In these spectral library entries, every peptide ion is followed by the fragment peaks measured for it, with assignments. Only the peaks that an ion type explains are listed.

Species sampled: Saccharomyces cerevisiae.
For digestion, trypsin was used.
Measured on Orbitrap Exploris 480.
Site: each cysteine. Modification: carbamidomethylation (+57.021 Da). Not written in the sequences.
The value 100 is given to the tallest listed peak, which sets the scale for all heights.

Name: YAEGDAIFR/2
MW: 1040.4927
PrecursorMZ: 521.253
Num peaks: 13
102.06 8 immonium E
120.08 42 immonium F
136.08 100 immonium Y
158.09 11 y(1)-NH3
175.12 18 y(1)
207.11 49 a(2)
235.11 18 b(2)
322.19 9 y(2)
506.31 17 y(4)
678.36 40 y(6)
789.39 8 y(7)-H2O
807.40 68 y(7)
878.44 45 y(8)
Confidence: almost certain

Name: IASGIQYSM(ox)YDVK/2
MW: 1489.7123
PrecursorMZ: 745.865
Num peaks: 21
101.07 30 immonium Q
129.10 22 y(1)-H2O
130.09 17 y(1)-NH3
136.08 20 immonium Y
147.11 42 y(1)
157.13 92 a(2)
185.13 100 b(2)
246.18 42 y(2)
258.15 37 int(SGI)
301.19 40 a(4)
311.17 28 b(4)-H2O
329.18 50 b(4)
361.21 16 y(3)
524.27 22 y(4)
694.34 16 y(6)-CH4SO
758.34 67 y(6)
857.40 44 y(7)-CH4SO
921.40 57 y(7)
985.46 28 y(8)-CH4SO
1032.45 40 y(8)-NH3
1049.46 38 y(8)
Confidence: almost certain